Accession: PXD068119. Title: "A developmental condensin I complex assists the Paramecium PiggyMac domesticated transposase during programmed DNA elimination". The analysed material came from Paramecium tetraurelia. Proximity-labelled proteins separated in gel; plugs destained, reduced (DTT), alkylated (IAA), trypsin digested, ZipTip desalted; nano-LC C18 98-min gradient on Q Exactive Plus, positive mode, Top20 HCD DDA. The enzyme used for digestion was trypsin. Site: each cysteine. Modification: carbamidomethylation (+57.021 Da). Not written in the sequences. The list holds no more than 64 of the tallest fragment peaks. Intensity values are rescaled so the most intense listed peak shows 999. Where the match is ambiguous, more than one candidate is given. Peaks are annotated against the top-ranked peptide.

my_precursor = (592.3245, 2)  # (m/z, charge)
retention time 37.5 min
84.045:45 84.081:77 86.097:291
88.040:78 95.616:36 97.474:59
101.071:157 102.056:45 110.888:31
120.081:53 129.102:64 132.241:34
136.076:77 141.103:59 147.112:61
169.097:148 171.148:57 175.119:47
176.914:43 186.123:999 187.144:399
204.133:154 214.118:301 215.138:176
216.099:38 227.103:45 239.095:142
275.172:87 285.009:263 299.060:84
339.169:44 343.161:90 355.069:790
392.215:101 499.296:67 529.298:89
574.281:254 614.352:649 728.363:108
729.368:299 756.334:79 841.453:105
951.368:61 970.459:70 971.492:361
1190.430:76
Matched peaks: y(1) = 175.12; y(5) = 499.30; y(7) = 728.36; y(8) = 841.45; b(2) = 215.14; a(2) = 187.14; immonium Q-NH3 = 84.05; immonium L/I = 86.10; immonium D = 88.04; immonium Q = 101.07
Putative peptide: TLQINDAPVGR 99%
Modifications: none
Chemical formula: C50H86N16O17
Share of listed intensity explained: 20%
Cleavages seen: 5 of 10
Taxon: Paramecium tetraurelia
Stretches of unproven order: T1-L2, N5-D6, A7-G10